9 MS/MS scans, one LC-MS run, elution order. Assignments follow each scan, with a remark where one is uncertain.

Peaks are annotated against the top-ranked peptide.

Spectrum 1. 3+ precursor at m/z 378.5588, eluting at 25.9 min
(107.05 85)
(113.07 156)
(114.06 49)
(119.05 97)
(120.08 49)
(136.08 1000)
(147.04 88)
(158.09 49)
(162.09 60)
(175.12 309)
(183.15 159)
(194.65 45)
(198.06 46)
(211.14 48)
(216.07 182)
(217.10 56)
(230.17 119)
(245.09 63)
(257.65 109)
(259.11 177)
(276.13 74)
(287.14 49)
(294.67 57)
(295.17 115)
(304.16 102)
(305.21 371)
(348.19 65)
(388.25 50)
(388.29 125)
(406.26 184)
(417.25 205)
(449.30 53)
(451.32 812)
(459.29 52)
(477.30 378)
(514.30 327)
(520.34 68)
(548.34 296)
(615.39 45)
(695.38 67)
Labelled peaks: y1 +R = 175.12, y2 +E = 304.16, y3 +I = 417.25, y4 +P = 514.30, y4^2+ = 257.65, b1 +[TMTpro]-T = 406.26, b2 +A = 477.30, b3 +A = 548.34, y1-NH3 = 158.09, y2-NH3 = 287.14, b2-H2O = 459.29, a2 = 449.30, a3 = 520.34, intact tag = 305.21
Possible identities: {"[TMTpro]-TAAAPIER picked at isotope +1": "firm"}

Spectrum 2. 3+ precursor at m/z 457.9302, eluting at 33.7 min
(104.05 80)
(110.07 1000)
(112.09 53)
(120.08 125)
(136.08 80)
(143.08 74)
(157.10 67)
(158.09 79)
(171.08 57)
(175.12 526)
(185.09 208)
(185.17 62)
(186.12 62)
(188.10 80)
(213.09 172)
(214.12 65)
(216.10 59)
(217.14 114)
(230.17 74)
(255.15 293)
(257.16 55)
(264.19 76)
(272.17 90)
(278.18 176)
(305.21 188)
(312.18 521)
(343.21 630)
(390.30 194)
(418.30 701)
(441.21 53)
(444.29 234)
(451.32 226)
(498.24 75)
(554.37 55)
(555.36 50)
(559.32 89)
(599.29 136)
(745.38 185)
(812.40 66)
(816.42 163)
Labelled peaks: y1 +R = 175.12, y4 +GIV = 444.29, y5 +D = 559.32, y7 +GE = 745.38, y8 +A = 816.42, b1 +[TMTpro]-I = 418.30, b2 +H = 555.36, b2^2+ = 278.18, y1-NH3 = 158.09, y2-NH3 = 257.16, a1 = 390.30, immonium H = 110.07, immonium R-NH3 = 112.09, intact tag = 305.21
Possible identities: {"[TMTpro]-IHAGEDGIVR picked at isotope +1": "firm"}

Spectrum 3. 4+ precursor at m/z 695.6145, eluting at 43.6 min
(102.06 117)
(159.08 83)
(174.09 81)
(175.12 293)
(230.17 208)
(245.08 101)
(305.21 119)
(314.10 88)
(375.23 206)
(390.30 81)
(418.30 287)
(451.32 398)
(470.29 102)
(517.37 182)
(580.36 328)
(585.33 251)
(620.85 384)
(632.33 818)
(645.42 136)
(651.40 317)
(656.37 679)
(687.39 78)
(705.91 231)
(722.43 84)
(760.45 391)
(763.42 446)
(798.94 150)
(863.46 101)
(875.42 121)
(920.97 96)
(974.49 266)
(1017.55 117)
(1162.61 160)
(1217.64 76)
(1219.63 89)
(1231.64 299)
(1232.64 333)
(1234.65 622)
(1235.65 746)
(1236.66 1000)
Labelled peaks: y1 +K[TMTpro] = 451.32, y2 +E = 580.36, y3 +A = 651.40, y4 +A = 722.43, b3^2+ +[TMTpro]-SK[TMTpro]D = 470.29, b5^2+ +TE = 585.33, b6^2+ +A = 620.85, b7^2+ +A = 656.37, b8^2+ +V = 705.91, b9^2+ +D = 763.42, b10^2+ +A = 798.94, b11^2+ +E = 863.46, b12^2+ +D = 920.97, immonium E = 102.06, intact tag = 305.21
Possible identities: {"[TMTpro]-SK[TMTpro]DTEAAVDAEDESAAEK[TMTpro] picked at isotope +1": "firm"}

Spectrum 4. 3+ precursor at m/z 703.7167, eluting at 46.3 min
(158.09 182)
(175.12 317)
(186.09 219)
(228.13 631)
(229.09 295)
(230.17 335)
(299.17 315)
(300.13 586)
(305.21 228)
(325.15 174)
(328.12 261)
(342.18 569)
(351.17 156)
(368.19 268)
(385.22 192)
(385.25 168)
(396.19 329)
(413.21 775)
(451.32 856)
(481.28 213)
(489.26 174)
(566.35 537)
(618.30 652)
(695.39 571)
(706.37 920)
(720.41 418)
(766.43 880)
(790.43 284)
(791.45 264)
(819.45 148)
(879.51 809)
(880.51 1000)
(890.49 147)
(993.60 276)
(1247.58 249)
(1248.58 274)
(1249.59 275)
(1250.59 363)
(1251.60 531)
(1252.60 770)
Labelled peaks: y1 +R = 175.12, y3 +PI = 385.25, y6 +PTH = 720.41, y7 +A = 791.45, b4 = 706.37, b5 +I = 819.45, b6 +A = 890.49, y1-NH3 = 158.09, intact tag = 305.21
Possible identities: {"[TMTpro]-SAQDIANAELAPTHPIR picked at isotope +1": "fair", "[TMTpro]-SAQDIAN[Deamidated]AELAPTHPIR": "speculative"}
Deamidation and a 13C precursor both add about 1 Da.

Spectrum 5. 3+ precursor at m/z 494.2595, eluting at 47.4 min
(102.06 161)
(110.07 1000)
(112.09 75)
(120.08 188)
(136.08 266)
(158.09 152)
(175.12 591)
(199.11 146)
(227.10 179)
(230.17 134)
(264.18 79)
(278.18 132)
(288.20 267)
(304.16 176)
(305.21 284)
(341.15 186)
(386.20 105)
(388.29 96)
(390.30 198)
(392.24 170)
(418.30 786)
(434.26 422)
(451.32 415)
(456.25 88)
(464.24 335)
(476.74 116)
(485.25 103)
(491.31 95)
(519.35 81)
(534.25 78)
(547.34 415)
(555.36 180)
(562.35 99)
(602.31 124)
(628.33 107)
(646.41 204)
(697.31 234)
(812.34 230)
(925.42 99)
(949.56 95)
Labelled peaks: y1 +R = 175.12, y2 +E = 304.16, y4 +TE = 534.25, y5 +Y = 697.31, y6 +D = 812.34, y7 +L = 925.42, b1 +[TMTpro]-L = 418.30, b2 +H = 555.36, b2^2+ = 278.18, y1-NH3 = 158.09, a1 = 390.30, immonium E = 102.06, immonium H = 110.07, immonium R-NH3 = 112.09, immonium Y = 136.08, intact tag = 305.21
Possible identities: {"[TMTpro]-LHLDYTEER picked at isotope +1": "good"}

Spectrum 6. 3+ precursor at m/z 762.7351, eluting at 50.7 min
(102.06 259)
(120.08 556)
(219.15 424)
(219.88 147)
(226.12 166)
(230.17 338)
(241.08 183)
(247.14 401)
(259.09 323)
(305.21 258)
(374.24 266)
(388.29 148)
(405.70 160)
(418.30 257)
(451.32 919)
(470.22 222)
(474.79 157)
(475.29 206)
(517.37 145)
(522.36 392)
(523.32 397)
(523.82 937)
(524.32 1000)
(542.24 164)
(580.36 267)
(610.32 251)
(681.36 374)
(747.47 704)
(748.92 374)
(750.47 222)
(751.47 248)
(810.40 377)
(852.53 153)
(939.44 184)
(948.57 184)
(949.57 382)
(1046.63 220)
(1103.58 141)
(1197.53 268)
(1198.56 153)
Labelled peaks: y1 +K[TMTpro] = 451.32, y2 +A = 522.36, y4 +PQ = 747.47, y4^2+ = 374.24, b3 +[TMTpro]-SM[Oxidation]A = 610.32, b4 +A = 681.36, b5 +E = 810.40, b6 +E = 939.44, b8 +EE = 1197.53, immonium E = 102.06, intact tag = 305.21
Possible identities: {"[TMTpro]-SM[Oxidation]AAEEEEVIEPQAK[TMTpro] picked at isotope +1": "firm"}

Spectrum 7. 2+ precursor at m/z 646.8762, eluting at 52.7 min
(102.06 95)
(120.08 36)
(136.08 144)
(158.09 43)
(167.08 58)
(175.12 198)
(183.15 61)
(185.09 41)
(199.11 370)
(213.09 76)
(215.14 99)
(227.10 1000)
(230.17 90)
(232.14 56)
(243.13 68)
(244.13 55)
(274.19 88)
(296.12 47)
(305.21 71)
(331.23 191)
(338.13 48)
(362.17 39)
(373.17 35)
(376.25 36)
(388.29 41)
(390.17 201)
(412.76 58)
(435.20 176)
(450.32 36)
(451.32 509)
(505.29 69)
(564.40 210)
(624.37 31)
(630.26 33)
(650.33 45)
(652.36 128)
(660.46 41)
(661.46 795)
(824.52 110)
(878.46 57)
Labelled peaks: y1 +K[TMTpro] = 451.32, y2 +L = 564.40, y3 +P = 661.46, y4 +Y = 824.52, y4^2+ = 412.76, b2 +LE = 243.13, a2 = 215.14, internal PEY = 390.17, immonium E = 102.06, immonium Y = 136.08, intact tag = 305.21
Possible identities: {"LEPEYPLK[TMTpro]": "firm"}

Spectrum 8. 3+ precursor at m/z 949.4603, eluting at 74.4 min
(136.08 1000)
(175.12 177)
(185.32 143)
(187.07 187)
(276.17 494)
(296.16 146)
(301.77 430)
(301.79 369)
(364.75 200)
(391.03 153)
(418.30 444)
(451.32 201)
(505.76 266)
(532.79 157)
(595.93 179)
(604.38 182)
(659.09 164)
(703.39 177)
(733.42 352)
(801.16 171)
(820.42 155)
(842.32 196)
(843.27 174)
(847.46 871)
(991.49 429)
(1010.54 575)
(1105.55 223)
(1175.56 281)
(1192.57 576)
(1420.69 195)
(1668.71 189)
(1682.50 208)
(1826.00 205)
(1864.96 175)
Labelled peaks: y1 +R = 175.12, y2 +T = 276.17, y7 = 820.42, y9 +GN = 991.49, y11 +SN = 1192.57, y13 +EV = 1420.69, b1 +[TMTpro]-I = 418.30, b2 +W = 604.38, b3 +E = 733.42, b4 +N = 847.46, b5 +Y = 1010.54, internal EG = 187.07, immonium Y = 136.08
Possible identities: {"[TMTpro]-IWENYVEGEEVSNGNTNTVETR picked at isotope +2": "firm"}

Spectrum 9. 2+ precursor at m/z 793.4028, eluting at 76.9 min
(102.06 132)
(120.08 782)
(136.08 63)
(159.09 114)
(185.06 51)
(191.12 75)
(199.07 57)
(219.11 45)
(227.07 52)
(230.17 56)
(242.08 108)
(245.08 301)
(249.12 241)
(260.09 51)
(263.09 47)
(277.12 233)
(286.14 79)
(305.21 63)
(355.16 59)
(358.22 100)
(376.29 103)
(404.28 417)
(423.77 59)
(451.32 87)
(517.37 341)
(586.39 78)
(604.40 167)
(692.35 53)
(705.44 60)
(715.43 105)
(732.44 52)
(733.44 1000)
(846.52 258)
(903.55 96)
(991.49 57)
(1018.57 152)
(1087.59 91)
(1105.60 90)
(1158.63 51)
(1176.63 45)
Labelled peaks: y2 +ED = 263.09, b1 +[TMTpro]-V = 404.28, b2 +I = 517.37, b3 +S = 604.40, b4 +E = 733.44, b5 +L = 846.52, b6 +G = 903.55, b7 +D = 1018.57, b8 +S = 1105.60, b9 +A = 1176.63, y2-H2O = 245.08, b3-H2O = 586.39, b4-H2O = 715.43, b8-H2O = 1087.59, b9-H2O = 1158.63, a1 = 376.29, a4 = 705.44, internal AF-CO = 191.12, internal AF = 219.11, internal GDS-H2O = 242.08, internal FE-CO = 249.12, internal GDS = 260.09, internal FE = 277.12, internal LGD = 286.14, immonium E = 102.06, immonium F = 120.08, intact tag = 305.21
Possible identities: {"[TMTpro]-VISELGDSAFED": "firm"}

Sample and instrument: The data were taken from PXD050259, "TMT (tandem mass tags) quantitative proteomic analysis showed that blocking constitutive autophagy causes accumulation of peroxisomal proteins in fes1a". Sample organism: Arabidopsis thaliana. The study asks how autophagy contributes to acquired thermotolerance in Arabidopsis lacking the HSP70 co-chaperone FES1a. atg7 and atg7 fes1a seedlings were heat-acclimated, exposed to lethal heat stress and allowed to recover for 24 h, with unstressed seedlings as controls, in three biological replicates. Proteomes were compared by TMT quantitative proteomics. Sample conditions: material: seedlings; medium: MS solid medium. Peptides were generated by digestion with trypsin. Instrument: Q Exactive HF (fragmentation by HCD).